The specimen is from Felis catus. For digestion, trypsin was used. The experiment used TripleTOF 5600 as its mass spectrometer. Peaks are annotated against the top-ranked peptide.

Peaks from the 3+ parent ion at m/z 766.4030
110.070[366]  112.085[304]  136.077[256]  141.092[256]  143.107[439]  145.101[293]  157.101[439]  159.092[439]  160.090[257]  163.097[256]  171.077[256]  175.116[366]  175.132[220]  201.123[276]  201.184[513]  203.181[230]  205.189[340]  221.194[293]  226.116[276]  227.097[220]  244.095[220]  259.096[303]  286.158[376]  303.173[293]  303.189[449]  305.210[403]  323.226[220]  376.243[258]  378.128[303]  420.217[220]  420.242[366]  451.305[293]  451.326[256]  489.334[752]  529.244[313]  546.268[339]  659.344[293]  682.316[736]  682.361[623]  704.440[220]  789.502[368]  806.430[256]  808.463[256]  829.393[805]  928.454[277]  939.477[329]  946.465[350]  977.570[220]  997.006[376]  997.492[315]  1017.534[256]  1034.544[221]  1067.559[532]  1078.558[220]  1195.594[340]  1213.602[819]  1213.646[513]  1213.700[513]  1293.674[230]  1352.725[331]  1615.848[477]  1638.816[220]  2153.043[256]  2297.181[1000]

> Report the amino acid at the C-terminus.
Arginine, symbol R.

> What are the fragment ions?
175.12	y1
303.17	y2
546.27	y4
659.34	y5
946.47	y7
1213.65	y10
1615.85	y13
939.48	y15 2+
420.24	b1
682.32	b3
829.39	b4
928.45	b5
1638.82	b11
529.24	y4-NH3
1195.59	y10-H2O
1352.73	y11-NH3
1067.56	b6-NH3
2297.18	precursor
112.09	Imm-R-NH3
159.09	Imm-W
305.21	whole tag

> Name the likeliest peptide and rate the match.
(+304.21)-DFDFVRPVATWLNEQR [secure]

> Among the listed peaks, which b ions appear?
b1, b3, b4, b5 and b11.

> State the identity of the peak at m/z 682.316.
That's b3 at m/z 682.316, in other words the first 3 residues (DFD), charge 1+.

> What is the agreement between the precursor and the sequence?
Referenced to the computed m/z of 766.4042, the error is -1.5 ppm.

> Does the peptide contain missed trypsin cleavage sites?
It has none.